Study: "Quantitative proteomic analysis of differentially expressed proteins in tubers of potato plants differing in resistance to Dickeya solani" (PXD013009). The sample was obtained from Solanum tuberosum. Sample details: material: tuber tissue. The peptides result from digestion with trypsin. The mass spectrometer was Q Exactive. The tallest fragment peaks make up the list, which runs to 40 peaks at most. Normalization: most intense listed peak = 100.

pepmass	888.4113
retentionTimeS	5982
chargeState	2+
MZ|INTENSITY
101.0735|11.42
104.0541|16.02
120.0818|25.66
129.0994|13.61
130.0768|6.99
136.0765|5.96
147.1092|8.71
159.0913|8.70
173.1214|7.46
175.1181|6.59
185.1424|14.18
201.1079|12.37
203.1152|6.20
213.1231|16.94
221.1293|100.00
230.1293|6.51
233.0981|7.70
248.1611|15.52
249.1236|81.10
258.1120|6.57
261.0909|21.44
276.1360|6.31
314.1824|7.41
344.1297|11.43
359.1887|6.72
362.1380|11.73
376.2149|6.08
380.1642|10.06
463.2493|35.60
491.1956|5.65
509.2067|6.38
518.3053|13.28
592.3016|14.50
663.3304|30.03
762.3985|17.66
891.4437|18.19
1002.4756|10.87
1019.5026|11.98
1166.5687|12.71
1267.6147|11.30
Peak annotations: imm(M) at 104.0541, imm(F) at 120.0818, a2 at 221.1293, y2 at 248.1611, b2 at 249.1236, ME internal at 261.0909, FQ internal at 276.1360, MET-18 internal at 344.1297, y3-17 at 359.1887, MET internal at 362.1380, y3 at 376.2149, b3 at 380.1642, y4 at 463.2493, b4-18 at 491.1956, b4 at 509.2067, y6 at 663.3304, y7 at 762.3985, y8 at 891.4437, y9-17 at 1002.4756, y9 at 1019.5026, y10 at 1166.5687, y11 at 1267.6147
What it could be:
1. TFMETFQEVAESQTK - near certain, 99%
Modified residues: none
Molecular formula: C77H118N18O28S
Mass error: -0.2 ppm
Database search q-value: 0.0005
Species: Solanum tuberosum
Neutral mass: 1774.808 Da